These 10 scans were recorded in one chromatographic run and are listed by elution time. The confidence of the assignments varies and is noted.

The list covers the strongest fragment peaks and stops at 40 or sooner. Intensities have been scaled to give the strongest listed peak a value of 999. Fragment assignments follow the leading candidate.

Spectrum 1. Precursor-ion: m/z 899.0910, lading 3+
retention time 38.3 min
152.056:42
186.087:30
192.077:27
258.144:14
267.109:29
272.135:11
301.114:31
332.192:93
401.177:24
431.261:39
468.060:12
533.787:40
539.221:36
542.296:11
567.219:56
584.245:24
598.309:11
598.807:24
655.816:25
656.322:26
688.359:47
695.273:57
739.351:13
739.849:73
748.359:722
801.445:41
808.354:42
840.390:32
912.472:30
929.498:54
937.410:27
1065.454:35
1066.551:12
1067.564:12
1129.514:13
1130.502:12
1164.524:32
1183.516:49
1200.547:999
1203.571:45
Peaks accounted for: nothing assigned
Top hit: none found

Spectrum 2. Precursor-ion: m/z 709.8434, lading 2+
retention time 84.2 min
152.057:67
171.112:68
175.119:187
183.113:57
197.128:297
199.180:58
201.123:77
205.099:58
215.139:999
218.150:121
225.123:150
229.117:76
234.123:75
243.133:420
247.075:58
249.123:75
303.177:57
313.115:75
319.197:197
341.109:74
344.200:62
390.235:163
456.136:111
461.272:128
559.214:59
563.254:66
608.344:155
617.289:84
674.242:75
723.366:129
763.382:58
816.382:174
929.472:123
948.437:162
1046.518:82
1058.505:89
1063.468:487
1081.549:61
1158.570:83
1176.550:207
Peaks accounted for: nothing assigned
Top hit: not identified

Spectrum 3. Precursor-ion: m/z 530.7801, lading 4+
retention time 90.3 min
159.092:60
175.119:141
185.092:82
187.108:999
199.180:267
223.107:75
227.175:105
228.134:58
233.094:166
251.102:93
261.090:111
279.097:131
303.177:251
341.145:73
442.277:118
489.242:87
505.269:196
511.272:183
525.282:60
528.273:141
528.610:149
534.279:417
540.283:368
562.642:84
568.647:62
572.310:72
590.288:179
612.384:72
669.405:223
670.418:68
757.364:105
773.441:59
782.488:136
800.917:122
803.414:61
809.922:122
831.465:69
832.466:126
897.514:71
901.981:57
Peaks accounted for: nothing assigned
Top hit: no peptide assigned

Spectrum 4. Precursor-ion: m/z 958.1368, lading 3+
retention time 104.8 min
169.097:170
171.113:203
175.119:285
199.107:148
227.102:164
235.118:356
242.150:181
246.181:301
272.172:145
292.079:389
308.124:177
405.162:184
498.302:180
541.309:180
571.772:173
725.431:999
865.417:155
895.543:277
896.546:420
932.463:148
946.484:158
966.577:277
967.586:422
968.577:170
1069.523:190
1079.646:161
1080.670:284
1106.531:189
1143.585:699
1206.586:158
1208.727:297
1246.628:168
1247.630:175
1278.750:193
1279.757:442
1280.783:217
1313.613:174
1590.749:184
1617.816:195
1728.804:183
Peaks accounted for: nothing assigned
Top hit: none found

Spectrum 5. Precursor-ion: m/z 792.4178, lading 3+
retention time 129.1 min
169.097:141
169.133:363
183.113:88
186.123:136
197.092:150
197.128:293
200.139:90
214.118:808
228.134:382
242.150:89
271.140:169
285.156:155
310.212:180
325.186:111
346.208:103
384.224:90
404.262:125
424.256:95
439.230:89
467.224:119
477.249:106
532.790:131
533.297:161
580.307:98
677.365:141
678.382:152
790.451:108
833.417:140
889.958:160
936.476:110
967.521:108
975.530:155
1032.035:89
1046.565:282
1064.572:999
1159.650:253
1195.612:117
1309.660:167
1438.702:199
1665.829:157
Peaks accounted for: nothing assigned
Top hit: no peptide assigned
Part of the spectrum fits: LNPVLANALSLMAQK [z=2] - b2 at 228.134 | b3 at 325.186 | y3 at 346.208 | b4 at 424.256 | y4 at 477.249 | y6 at 677.365 | y7 at 790.451 | y9 at 975.530 | y10 at 1046.565 | y11 at 1159.650

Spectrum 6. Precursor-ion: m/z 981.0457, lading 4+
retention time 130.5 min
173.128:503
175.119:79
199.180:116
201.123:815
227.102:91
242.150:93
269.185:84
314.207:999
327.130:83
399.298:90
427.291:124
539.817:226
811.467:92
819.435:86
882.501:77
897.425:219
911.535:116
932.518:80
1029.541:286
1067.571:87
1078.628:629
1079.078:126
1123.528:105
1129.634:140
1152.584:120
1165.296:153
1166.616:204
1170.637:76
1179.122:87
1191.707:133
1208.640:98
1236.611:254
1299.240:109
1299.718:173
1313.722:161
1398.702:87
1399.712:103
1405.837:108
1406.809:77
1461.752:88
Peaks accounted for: nothing assigned
Top hit: none found

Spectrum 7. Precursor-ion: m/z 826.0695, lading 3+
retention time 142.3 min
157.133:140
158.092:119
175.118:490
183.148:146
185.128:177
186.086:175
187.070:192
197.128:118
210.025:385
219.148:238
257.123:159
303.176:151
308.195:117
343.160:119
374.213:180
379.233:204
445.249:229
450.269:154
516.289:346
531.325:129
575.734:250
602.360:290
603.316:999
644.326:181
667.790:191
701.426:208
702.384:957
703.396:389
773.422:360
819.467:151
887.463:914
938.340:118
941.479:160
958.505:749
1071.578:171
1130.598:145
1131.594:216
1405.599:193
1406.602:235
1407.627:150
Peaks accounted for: nothing assigned
Top hit: unassigned

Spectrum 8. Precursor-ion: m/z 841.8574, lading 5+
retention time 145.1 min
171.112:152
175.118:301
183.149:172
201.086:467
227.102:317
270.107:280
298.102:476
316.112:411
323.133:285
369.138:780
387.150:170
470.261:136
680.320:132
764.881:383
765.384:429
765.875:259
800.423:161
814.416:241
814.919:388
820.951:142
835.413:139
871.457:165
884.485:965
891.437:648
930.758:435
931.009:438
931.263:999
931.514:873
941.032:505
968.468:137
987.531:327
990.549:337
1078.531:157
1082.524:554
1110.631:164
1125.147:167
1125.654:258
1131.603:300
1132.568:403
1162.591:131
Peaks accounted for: nothing assigned
Top hit: no reliable match

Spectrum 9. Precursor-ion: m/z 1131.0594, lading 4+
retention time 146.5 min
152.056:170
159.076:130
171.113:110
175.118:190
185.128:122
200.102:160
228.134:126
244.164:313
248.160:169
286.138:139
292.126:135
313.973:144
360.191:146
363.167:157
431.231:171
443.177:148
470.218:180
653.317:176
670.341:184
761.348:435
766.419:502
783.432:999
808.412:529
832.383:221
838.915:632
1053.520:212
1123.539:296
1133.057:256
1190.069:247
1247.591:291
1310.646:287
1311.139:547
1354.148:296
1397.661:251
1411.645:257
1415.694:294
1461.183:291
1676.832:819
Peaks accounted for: nothing assigned
Top hit: no reliable match

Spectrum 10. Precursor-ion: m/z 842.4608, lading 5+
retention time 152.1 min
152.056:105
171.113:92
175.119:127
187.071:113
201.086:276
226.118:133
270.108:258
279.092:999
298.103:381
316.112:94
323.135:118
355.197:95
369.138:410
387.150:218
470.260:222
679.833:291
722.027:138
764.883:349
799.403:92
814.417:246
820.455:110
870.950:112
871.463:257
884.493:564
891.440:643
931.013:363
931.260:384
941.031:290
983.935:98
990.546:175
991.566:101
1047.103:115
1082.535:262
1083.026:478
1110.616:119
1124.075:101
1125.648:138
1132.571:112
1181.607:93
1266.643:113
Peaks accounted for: nothing assigned
Top hit: none found

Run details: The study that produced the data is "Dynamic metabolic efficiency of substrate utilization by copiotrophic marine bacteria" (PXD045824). Species listed for the study: Alteromonas macleodii and Ruegeria pomeroyi DSS-3. The sample: strain: DSS-3; material: cells; medium: glucose + acetate. Digested with trypsin. MS used: Orbitrap Fusion.